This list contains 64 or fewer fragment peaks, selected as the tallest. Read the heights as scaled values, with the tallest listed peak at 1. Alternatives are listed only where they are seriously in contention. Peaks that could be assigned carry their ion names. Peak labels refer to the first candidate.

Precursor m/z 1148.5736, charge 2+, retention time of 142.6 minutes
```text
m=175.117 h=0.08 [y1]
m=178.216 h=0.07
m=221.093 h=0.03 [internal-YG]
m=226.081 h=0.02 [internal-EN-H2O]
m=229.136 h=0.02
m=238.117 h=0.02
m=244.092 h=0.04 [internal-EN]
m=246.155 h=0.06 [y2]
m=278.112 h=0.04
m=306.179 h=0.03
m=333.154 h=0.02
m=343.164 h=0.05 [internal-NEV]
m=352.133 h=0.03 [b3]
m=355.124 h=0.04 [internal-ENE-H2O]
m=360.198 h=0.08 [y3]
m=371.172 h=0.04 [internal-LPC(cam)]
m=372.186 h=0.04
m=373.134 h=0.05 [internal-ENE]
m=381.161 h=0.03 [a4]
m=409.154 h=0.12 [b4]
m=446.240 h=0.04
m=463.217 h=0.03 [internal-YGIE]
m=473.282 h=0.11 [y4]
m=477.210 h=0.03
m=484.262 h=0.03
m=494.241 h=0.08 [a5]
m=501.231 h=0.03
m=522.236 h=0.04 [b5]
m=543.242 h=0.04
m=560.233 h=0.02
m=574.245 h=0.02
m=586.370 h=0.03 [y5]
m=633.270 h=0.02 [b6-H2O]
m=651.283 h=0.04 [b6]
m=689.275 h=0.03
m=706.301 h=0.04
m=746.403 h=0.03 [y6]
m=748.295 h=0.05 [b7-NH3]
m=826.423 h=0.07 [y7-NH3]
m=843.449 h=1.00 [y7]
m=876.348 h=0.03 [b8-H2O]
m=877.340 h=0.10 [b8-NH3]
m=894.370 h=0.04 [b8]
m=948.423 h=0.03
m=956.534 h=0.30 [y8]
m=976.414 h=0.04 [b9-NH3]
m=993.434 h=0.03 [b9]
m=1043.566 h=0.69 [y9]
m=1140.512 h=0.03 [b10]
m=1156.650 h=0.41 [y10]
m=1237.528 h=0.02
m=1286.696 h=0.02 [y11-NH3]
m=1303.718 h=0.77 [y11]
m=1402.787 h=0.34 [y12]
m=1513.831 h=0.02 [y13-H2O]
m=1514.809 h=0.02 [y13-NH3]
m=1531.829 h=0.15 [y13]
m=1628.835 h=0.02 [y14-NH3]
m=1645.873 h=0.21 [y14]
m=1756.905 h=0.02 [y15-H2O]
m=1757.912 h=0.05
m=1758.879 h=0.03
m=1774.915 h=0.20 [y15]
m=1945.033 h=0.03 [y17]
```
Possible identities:
1. GMYGIENEVFLSLPC(cam)ILNAR, 99%
Intensity explained: 90%; Cleavages seen: 17 of 19; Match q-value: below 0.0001; Protein match: L-lactate dehydrogenase B chain (LDHB, P07195); Protein positions: 280-299; Organism: Homo sapiens; Stretches of unproven order: G1-Y3

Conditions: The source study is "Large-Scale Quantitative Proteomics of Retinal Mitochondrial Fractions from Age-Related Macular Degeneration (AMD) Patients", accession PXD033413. The sample comes from Homo sapiens. Conditions of this sample: material: retinal pigment epithelium, organelle-enriched fraction; clinical group: early AMD (Minnesota Grading System stage 2). Digestion protease: trypsin. Spectrometer: Orbitrap Fusion Lumos.